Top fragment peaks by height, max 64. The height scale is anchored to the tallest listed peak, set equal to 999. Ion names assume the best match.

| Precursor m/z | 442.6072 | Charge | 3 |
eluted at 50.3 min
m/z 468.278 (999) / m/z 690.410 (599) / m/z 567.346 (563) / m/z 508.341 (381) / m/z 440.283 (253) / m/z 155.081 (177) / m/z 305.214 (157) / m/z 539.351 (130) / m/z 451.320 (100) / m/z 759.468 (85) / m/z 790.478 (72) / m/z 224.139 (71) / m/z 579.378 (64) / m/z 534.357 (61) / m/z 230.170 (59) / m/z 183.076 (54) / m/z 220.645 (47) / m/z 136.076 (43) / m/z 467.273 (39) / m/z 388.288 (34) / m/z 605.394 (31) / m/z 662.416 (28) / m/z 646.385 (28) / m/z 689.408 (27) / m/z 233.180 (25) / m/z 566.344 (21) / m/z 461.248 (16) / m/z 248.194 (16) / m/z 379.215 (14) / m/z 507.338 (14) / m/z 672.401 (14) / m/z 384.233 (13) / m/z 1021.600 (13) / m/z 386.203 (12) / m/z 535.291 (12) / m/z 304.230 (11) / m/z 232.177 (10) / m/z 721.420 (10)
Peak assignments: 136.076 imm Y | 155.081 internal-T[Dehydrated]A | 305.214 tag ion | 440.283 a1 | 451.320 y1 | 468.278 b1 | 508.341 y2 | 539.351 a2 | 567.346 b2 | 579.378 y3 | 646.385 b3-H2O | 662.416 y4 | 759.468 y5
Candidate: [TMTpro]-YVPT[Dehydrated]AGK[TMTpro] (confidence 85%)
Modified residues: a TMTpro tag on the N-terminus, dehydration on T4 and a TMTpro tag on K7
Molecular formula: C50[13C]14H102N10[15N]4O15
Error: -0.2 ppm
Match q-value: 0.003
Neutral mass: 1324.800 Da
Order not shown by the fragments: none

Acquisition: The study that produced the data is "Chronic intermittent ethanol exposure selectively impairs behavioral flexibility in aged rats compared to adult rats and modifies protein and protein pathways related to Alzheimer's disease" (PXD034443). This sample is of Rattus norvegicus origin. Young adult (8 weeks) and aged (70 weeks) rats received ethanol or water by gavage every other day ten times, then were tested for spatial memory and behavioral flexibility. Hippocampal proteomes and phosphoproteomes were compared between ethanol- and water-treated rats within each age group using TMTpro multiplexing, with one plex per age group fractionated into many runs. Sample details: material: hippocampus; time: young adult (8 weeks old at start); tmt mix: ethanol gavage and water gavage rats; fraction: 12. Digestion of the proteins employed trypsin. Instrument of acquisition: Q Exactive HF.